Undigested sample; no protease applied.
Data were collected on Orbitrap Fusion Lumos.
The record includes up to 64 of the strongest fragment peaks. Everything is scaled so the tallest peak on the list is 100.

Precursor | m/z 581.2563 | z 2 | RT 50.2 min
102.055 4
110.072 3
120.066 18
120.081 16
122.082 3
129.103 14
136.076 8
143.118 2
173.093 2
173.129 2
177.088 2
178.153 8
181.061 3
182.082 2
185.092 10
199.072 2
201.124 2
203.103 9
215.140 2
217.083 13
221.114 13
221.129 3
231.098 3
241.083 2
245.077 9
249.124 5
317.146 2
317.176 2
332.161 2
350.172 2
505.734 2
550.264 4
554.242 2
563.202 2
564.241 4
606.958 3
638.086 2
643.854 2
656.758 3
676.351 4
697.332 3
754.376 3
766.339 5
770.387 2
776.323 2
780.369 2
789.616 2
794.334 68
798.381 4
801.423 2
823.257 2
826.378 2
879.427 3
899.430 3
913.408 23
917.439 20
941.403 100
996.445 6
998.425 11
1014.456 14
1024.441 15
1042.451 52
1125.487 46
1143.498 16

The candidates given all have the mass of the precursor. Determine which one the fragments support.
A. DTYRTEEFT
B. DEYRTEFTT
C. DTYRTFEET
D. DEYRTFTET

DEYRTEFTT, option B.

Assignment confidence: 0.99
Fragment assignments: 120.066 (y1), 221.114 (y2), 754.376 (y6), 917.439 (y7), 245.077 (b2), 564.241 (b4), 794.334 (b6), 941.403 (b7), 1042.451 (b8), 102.055 (y1-H2O), 203.103 (y2-H2O), 350.172 (y3-H2O), 899.430 (y7-H2O), 776.323 (b6-H2O), 1024.441 (b8-H2O), 217.083 (a2), 766.339 (a6), 913.408 (a7), 1014.456 (a8), 221.129 (internal FT-CO), 231.098 (internal TE), 249.124 (internal FT), 550.264 (internal EYRT), 120.081 (imm. F), 136.076 (imm. Y)